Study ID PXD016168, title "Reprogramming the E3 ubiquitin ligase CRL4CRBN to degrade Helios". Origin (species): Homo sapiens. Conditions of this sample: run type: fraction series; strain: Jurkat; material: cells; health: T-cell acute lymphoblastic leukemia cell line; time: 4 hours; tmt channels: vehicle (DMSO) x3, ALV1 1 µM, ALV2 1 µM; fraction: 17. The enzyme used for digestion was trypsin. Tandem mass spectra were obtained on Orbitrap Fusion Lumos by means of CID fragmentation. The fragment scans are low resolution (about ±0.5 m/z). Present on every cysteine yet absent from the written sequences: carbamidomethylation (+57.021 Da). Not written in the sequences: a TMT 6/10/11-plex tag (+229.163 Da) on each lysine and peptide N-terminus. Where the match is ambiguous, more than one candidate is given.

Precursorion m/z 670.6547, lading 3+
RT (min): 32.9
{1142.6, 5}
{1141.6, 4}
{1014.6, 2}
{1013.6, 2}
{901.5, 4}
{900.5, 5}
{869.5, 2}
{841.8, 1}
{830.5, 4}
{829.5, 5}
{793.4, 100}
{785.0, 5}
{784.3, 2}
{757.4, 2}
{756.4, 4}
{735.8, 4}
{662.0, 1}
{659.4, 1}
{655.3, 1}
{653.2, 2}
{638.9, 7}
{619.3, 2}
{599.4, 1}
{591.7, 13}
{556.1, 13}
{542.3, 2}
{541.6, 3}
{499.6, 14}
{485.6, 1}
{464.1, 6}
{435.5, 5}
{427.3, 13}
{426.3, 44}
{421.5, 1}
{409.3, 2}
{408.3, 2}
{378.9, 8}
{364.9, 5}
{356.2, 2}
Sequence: DCNHLGALACQDPPGR - confident
Mods: only the fixed ones; Precursor error: +0.6 ppm; Bond coverage: 7 of 15; Measured neutral mass: 2008.942 Da
Fragment annotation:
{1142.6, 5} <none>
{1141.6, 4} <y11>
{1014.6, 2} <none>
{1013.6, 2} <y9>
{901.5, 4} <none>
{900.5, 5} <y8>
{869.5, 2} <b5>
{841.8, 1} <none>
{830.5, 4} <none>
{829.5, 5} <y7>
{793.4, 100} <none>
{785.0, 5} <none>
{784.3, 2} <none>
{757.4, 2} <b4 M+1>
{756.4, 4} <b4>
{735.8, 4} <none>
{662.0, 1} <none>
{659.4, 1} <none>
{655.3, 1} <none>
{653.2, 2} <none>
{638.9, 7} <none>
{619.3, 2} <b3>
{599.4, 1} <none>
{591.7, 13} <b9++>
{556.1, 13} <b8++ or y15+++>
{542.3, 2} <none>
{541.6, 3} <none>
{499.6, 14} <b7++>
{485.6, 1} <none>
{464.1, 6} <none>
{435.5, 5} <b5++>
{427.3, 13} <y4 M+1>
{426.3, 44} <y4>
{421.5, 1} <none>
{409.3, 2} <none>
{408.3, 2} <y4-H2O>
{378.9, 8} <b4++>
{364.9, 5} <none>
{356.2, 2} <none>